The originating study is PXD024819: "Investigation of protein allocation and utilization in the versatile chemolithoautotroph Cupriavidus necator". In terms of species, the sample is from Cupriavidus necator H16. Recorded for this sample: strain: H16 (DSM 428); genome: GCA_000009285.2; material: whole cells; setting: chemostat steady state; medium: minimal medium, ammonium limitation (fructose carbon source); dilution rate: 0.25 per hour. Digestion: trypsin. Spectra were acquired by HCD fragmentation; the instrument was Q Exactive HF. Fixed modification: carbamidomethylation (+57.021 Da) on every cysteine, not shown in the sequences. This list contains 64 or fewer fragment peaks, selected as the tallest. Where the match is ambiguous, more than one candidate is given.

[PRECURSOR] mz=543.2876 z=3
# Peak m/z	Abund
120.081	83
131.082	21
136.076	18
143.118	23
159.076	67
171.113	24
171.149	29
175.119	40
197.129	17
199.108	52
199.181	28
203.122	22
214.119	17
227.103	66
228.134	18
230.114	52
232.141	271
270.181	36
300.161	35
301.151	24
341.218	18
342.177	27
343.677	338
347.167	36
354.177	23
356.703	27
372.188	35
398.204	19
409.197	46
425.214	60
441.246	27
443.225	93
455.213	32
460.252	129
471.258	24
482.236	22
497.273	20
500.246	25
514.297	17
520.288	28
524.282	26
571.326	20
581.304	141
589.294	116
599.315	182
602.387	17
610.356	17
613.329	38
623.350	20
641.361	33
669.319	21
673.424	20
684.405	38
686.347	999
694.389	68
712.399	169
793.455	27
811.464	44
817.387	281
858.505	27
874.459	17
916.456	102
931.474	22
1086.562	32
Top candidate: TGAAAAVGLVMPELDGR (0.99)
Modifications: none; Formula: C69H118N20O23S; Calculated monoisotopic mass: 1626.8399 Da; Mass error: +0.6 ppm; Explained intensity: 84%; Backbone bonds with an ion: 15 of 16; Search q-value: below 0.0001; Precursor neutral mass: 1626.841 Da; Stretches of unproven order: T1-G2
Interpreted peaks:
131.082: a2
143.118: int AV-28
159.076: b2
171.113: int AV
175.119: y1
199.108: int PE-28
214.119: int AAA
227.103: int PE
228.134: int AVG
230.114: b3
232.141: y2
270.181: int VGL
301.151: b4
341.218: int AVGL
343.677: y6^2
347.167: y3
354.177: b5-18
372.188: b5
409.197: y7^2
425.214: b6-18
443.225: b6
455.213: int PELD
460.252: y4
524.282: b7-18
581.304: b8-18
589.294: y5
599.315: b8
669.319: y6-17
684.405: a9
686.347: y6
694.389: b9-18
712.399: b9
793.455: b10-18
811.464: b10
817.387: y7
916.456: y8
1086.562: y10